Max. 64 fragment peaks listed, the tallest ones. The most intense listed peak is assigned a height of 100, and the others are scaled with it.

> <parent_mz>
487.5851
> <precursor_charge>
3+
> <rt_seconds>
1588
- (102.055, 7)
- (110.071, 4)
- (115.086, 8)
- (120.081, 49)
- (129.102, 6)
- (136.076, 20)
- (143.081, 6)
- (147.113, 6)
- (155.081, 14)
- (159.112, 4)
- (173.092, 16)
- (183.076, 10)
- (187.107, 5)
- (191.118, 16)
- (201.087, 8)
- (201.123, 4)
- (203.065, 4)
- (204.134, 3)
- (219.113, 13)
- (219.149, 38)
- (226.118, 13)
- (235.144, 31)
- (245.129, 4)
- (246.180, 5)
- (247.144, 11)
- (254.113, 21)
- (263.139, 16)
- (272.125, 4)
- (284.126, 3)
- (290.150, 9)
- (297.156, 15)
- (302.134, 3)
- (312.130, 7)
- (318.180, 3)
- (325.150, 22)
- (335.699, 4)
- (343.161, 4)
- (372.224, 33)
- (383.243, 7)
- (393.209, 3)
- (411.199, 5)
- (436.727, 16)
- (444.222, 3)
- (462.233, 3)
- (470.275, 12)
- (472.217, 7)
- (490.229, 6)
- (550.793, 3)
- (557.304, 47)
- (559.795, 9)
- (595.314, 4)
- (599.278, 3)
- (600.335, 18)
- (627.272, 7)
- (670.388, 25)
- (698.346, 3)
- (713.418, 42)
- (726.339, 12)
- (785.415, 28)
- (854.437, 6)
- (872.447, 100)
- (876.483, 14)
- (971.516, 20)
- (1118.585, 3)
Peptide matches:
1. EAAAFVSDISSHVK	99%
Modifications: none | Precursor mass error: +1.9 ppm | From protein: Phosphoribosylformylglycinamidine cyclo-ligase (Amuc_0457, B2UNI3) | Protein positions: 16-29 | Taxon: Akkermansia muciniphila | Measured neutral mass: 1459.733 Da
Ions assigned: 147.113 [y1], 246.180 [y2], 383.243 [y3], 470.275 [y4], 557.304 [y5], 670.388 [y6], 335.699 [y6^2], 785.415 [y7], 393.209 [y7^2], 872.447 [y8], 436.727 [y8^2], 971.516 [y9], 1118.585 [y10], 559.795 [y10^2], 595.314 [y11^2], 201.087 [b2], 272.125 [b3], 343.161 [b4], 490.229 [b5], 129.102 [y1-H2O], 854.437 [y8-H2O], 550.793 [y10-H2O^2], 183.076 [b2-H2O], 254.113 [b3-H2O], 325.150 [b4-H2O], 472.217 [b5-H2O], 599.278 [b12-H2O^2], 102.055 [a1], 173.092 [a2], 462.233 [a5], 115.086 [internal-AA-CO], 143.081 [internal-AA], 159.112 [internal-VS-CO], 187.107 [internal-VS], 191.118 [internal-AF-CO], 201.123 [internal-IS], 203.065 [internal-SD], 219.113 [internal-AF], 219.149 [internal-FV-CO], 247.144 [internal-FV], 284.126 [internal-VSD-H2O], 290.150 [internal-AAF], 302.134 [internal-VSD], 312.130 [internal-SSH], 318.180 [internal-AFV], 411.199 [internal-SSHV], 110.071 [imm. H], 120.081 [imm. F]
Probably co-isolated: VYLLDPAGK, 2+, precursor 488.28. Ions: 204.134 [y2], 263.139 [b2], 372.224 [y4], 600.335 [y6], 713.418 [y7], 876.483 [y8]

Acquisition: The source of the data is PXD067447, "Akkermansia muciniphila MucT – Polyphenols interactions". The sample derives from Akkermansia muciniphila ATCC BAA-835. The sample: strain: MucT (ATCC BAA-835); material: cells; medium: basal medium; treatment: vehicle control; time: 21 h. enzyme=trypsin. Mass spectrometer: Orbitrap Exploris 480. Fragmentation method: HCD.